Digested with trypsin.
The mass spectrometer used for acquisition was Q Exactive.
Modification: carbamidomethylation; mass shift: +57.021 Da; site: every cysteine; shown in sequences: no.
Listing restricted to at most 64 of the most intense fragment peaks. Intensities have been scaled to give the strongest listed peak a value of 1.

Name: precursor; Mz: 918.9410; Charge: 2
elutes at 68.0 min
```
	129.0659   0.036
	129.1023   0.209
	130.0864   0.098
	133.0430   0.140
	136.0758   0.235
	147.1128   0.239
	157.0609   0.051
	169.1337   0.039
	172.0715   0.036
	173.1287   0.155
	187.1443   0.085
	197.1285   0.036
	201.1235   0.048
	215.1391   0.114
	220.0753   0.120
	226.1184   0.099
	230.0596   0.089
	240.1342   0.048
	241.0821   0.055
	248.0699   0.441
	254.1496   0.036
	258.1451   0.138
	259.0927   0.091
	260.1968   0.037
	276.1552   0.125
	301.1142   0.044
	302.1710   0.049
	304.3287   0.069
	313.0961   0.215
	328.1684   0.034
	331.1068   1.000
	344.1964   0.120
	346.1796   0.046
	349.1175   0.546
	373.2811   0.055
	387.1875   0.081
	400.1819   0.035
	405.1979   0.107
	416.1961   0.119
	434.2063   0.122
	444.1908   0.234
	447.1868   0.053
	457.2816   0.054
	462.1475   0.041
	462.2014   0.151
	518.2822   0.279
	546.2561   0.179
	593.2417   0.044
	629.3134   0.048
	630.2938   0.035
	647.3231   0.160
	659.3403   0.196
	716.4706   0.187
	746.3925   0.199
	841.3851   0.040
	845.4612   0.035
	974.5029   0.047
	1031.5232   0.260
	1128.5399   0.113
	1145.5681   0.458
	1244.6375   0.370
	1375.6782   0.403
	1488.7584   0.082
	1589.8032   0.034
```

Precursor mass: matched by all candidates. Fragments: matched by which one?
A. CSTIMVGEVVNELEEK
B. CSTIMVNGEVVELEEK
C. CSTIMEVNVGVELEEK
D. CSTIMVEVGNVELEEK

Answer: B, CSTIMVNGEVVELEEK.

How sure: 99%
Fragment assignments:
147.11,y1
276.16,y2
405.20,y3
518.28,y4
647.32,y5
746.39,y6
845.46,y7
974.50,y8
1031.52,y9
1145.57,y10
1244.64,y11
1375.68,y12
1488.76,y13
1589.80,y14
248.07,b2
349.12,b3
462.20,b4
593.24,b5
129.10,y1-H2O
130.09,y1-NH3
258.15,y2-H2O
387.19,y3-H2O
629.31,y5-H2O
630.29,y5-NH3
1128.54,y10-NH3
230.06,b2-H2O
331.11,b3-H2O
444.19,b4-H2O
133.04,a1
220.08,a2
434.21,a4
172.07,internal NG
187.14,internal TI-CO
197.13,internal TI-H2O
215.14,internal TI
241.08,internal EE-H2O
259.09,internal EE
301.11,internal NGE
302.17,internal STI
328.17,internal TIM-H2O
346.18,internal TIM
400.18,internal VNGE